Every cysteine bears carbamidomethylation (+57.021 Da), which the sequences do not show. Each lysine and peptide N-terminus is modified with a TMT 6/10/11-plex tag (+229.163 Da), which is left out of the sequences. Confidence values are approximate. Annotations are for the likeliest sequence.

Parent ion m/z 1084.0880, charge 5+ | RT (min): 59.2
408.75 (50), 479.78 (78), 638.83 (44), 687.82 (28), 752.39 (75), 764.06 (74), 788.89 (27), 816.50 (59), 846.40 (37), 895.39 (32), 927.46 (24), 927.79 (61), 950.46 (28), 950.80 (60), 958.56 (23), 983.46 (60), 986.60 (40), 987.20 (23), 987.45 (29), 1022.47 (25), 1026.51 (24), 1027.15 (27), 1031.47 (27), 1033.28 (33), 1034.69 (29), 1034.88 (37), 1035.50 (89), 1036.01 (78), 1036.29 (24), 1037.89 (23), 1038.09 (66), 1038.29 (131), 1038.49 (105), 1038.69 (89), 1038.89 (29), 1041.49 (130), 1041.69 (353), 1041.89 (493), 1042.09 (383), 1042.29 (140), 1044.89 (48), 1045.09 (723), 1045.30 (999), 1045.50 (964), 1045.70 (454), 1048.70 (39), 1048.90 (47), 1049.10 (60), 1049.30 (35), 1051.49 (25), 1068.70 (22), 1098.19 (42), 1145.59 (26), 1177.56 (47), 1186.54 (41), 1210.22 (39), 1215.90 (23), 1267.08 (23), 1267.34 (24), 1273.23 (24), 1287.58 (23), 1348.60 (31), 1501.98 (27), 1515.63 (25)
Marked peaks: 958.56 y6, 479.78 y6++, 752.39 y11++, 1145.59 y16++, 764.06 y16+++, 927.46 y20+++, 816.50 b3, 408.75 b3++, 687.82 b7++, 895.39 b11++, 638.83 b7-H3PO4++, 788.89 b10-H3PO4++, 846.40 b11-H3PO4++, 1022.47 b14-H3PO4++, 1186.54 b17-H3PO4++, 927.79 y20+++ isotope
First choice: KNDS(+79.97)FEDANDDTHNVNDS(+79.97)FNNDKAENDNTNTDNNKPTR, 80%
Observed mass: 5415.404 Da

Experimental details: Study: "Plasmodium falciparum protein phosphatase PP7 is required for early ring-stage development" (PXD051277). Sample: Plasmodium falciparum 3D7. Conditions of this sample: strain: 3D7 DiCre PP7-HA:loxP; material: schizonts (saponin-lysed parasite pellet); medium: RPMI 1640 with Albumax II in human erythrocytes; extract: SMOAC phosphopeptide enrichment, basic reversed-phase fractionation; tmt channels: vehicle (DMSO) vs rapamycin-induced PP7 disruption, 5 each; fraction: fraction 4. Peptides were generated by digestion with trypsin. The measurements used Orbitrap Eclipse as the mass spectrometer and CID for fragmentation.